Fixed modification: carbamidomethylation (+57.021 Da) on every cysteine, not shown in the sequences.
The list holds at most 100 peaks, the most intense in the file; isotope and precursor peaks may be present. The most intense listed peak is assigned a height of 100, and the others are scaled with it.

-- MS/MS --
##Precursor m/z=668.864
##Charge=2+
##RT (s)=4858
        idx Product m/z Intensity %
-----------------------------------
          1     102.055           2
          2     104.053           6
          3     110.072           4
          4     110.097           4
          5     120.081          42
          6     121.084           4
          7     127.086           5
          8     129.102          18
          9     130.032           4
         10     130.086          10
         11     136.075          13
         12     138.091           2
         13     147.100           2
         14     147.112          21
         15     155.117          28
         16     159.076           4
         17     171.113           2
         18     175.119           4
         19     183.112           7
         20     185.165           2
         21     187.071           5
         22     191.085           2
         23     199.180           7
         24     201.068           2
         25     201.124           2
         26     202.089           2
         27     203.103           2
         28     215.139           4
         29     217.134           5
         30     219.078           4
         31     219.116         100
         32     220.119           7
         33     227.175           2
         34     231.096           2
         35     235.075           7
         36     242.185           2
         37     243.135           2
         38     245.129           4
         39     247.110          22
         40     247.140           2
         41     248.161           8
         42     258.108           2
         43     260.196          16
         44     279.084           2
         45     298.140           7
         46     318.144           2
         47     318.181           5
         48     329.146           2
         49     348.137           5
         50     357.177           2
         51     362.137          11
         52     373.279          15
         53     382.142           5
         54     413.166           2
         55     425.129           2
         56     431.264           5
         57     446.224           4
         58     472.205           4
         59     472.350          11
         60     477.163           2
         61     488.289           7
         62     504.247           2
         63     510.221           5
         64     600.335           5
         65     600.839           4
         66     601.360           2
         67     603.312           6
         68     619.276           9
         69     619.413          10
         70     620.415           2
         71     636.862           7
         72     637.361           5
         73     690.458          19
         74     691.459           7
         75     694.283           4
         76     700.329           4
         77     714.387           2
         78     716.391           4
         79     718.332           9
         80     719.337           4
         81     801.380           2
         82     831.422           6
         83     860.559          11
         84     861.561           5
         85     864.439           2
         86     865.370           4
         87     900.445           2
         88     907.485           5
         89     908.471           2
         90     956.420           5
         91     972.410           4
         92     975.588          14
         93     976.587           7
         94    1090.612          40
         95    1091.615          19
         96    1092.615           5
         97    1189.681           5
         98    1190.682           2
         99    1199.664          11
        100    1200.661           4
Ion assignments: y1 +K at 147.112, y2 +I at 260.196, y3 +I at 373.279, y4 +V at 472.350, y5 +F at 619.413, y6 +A at 690.458, y8 +GL at 860.559, y9 +D at 975.588, y9^2 at 488.289, y10 +D at 1090.612, y11 +V at 1189.681, b2 +M(+15.99)V at 247.110, b3 +D at 362.137, b4 +D at 477.163, b8 at 865.370, y1-H2O at 129.102, y1-NH3 at 130.086, y2-H2O at 242.185, b2-CH4SO at 183.112, b3-CH4SO at 298.140, b4-CH4SO at 413.166, b8-CH4SO at 801.380, b9-CH4SO at 900.445, a2 at 219.116, prec-CH4SO^2 at 636.862, internal GL at 171.113, internal II-CO at 199.180, internal II at 227.175, internal AFV at 318.181, internal DGLA at 357.177, internal LAFV at 431.264, immonium M at 104.053, immonium F at 120.081, immonium F M+1 at 121.084, a2 M+1 at 220.119, y5 M+1 at 620.415, prec-CH4SO^2 M+1 at 637.361, y6 M+1 at 691.459, y8 M+1 at 861.561, y9 M+1 at 976.587, y10 M+1 at 1091.615, y10 M+2 at 1092.615, y11 M+1 at 1190.682
Peptide: M(+15.99)VDDGLAFVIIK
Conf.: 0.99
Molecular formula: C61H101N13O18S
Cleavages seen: 10 of 11
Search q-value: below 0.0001
Precursor neutral mass: 1335.713 Da
Order not shown by the fragments: G5-L6

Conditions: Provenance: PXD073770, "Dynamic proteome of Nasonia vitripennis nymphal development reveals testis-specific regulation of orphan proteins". Species sampled: Nasonia vitripennis. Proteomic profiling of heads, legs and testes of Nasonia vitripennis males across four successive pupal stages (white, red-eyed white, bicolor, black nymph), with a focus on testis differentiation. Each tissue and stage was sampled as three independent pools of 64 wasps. Protease: trypsin. Measured on Q Exactive HF.